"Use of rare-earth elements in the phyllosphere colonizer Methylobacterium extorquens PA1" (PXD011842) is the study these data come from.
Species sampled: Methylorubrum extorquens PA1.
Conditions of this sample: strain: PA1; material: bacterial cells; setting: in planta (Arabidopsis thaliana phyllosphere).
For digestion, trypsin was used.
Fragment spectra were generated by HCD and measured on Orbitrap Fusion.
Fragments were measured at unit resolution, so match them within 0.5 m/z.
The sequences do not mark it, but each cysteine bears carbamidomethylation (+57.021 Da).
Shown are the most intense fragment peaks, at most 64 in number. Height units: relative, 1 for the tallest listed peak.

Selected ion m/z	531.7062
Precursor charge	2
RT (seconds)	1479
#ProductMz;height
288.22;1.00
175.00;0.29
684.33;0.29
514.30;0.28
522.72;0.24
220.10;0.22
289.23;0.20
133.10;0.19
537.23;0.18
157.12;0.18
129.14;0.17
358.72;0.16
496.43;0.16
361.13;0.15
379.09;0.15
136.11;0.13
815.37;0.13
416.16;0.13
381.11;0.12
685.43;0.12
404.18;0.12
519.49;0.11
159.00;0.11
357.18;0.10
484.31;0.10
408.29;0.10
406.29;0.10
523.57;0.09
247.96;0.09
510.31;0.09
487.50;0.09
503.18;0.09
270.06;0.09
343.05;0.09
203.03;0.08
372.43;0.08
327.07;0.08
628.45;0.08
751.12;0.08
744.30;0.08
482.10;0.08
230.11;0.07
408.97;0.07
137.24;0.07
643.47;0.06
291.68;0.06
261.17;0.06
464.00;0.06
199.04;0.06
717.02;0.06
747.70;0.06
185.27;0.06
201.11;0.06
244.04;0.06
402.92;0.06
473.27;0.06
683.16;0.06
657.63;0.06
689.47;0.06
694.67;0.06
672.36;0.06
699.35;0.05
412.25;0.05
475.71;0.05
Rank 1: CSMFEM(+15.99)NK - 99%
Protein match: DM2 domain-containing protein (BK022_22630, A0A1S1P1F2)
Residues: 95-102
Residues the ladder does not order: C1-S2, N7-K8
Identified fragments: y2+ 261.17 | y3+ 408.29 | y4+ 537.23 | y5+ 684.33 | y6+ 815.37 | b2+ 247.96 | b3+ 379.09 | y1-H2O+ 129.14 | y2-NH3+ 244.04 | b2-H2O+ 230.11 | b3-H2O+ 361.13 | a1+ 133.10 | a2+ 220.10 | prec-H2O++ 522.72 | y5+ 13C 685.43